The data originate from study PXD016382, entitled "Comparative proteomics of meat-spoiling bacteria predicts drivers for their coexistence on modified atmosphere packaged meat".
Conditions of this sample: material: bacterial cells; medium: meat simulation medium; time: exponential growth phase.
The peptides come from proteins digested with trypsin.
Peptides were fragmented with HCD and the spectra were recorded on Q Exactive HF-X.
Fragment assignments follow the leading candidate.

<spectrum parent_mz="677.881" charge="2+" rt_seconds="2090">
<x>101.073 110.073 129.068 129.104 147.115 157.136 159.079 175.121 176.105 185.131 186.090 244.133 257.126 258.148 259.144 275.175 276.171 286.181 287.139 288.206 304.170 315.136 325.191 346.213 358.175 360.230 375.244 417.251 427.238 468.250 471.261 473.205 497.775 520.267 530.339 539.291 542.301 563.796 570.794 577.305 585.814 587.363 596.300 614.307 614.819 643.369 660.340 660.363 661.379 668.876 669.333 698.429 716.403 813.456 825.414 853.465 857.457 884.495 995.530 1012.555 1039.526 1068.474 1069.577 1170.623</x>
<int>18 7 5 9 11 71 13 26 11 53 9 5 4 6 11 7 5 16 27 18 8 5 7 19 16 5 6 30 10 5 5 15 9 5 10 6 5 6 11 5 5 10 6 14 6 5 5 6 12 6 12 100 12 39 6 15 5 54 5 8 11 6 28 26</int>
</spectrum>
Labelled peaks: 147.115 is y1 +K, 275.175 is y2 +Q, 346.213 is y3 +A, 417.251 is y4 +A, 530.339 is y5 +L, 698.429 is y7 +PA, 813.456 is y8 +D, 884.495 is y9 +A, 1012.555 is y10 +Q, 1069.577 is y11 +G, 1170.623 is y12 +T, 585.814 is y12(2+), 185.131 is b2 +AI, 286.181 is b3 +T, 471.261 is b5 +GQ, 542.301 is b6 +A, 825.414 is b9 +DPA, 129.104 is y1-H2O, 258.148 is y2-NH3, 995.530 is y10-NH3, 497.775 is y10-H2O(2+), 577.305 is y12-NH3(2+), 325.191 is b4-H2O, 157.136 is a2, 668.876 is p-H2O(2+), 159.079 is int TG, 186.090 is int GQ, 257.126 is int GQA, 287.139 is int TGQ, 315.136 is int QAD, 358.175 is int TGQA, 101.073 is Q immonium
Ranking:
#1 AITGQADPALAAQK [secure, 99%]
Theoretical neutral mass: 1353.7252 Da
Matched intensity: 69%
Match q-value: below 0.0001
Observed mass: 1353.747 Da
Order not shown by the fragments: A1-I2, P8-A9